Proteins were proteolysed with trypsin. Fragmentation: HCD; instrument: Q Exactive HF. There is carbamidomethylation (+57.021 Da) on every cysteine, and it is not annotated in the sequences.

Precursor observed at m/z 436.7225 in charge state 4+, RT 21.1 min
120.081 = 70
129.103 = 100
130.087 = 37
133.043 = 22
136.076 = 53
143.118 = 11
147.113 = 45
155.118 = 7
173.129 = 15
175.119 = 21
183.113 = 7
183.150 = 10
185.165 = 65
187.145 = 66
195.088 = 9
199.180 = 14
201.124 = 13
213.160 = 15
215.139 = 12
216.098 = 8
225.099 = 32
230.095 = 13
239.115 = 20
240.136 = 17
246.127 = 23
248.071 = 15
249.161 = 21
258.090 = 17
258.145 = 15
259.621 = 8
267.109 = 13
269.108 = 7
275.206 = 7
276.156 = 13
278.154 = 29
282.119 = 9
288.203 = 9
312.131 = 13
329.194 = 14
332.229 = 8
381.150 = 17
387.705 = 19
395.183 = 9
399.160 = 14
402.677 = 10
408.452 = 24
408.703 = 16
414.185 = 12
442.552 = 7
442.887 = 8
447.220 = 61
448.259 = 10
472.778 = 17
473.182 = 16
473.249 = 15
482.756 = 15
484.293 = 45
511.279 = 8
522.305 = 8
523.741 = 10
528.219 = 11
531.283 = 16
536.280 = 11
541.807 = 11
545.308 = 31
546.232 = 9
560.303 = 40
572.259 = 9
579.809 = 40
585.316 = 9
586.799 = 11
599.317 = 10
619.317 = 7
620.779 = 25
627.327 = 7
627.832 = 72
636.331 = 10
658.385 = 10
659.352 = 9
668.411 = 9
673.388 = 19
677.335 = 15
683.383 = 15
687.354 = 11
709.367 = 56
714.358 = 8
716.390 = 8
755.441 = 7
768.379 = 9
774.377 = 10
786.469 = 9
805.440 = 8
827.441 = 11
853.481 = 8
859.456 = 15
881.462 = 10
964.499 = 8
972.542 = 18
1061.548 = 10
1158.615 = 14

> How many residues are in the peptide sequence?
Number of residues: 15.

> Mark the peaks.
y1-H2O = 129.103, y1-NH3 = 130.087, imm. C(cam) = 133.043, y1 = 147.113, a2 = 183.150, y2 = 278.154, y14⁴⁺ = 408.452, y14⁴⁺ iso1 = 408.703, y4 = 448.259, y8²⁺ = 482.756, y9²⁺ = 531.283, y10²⁺ = 579.809, y5 = 585.316, b12²⁺ = 677.335, y12²⁺ = 687.354, y6 = 714.358, y7 = 827.441, y8 = 964.499, y9 = 1061.548, y10 = 1158.615

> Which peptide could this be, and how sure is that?
IPCSQPPHIEHGIMK
Estimated confidence: firm
Further peaks fit a co-eluting peptide: LVTSKGDKELLIGNEK, charge 4, m/z 436.75; its peaks: b2 = 213.160, y2 = 276.156, y4 = 447.220, y5 = 560.303, y6 = 673.388, y7 = 786.469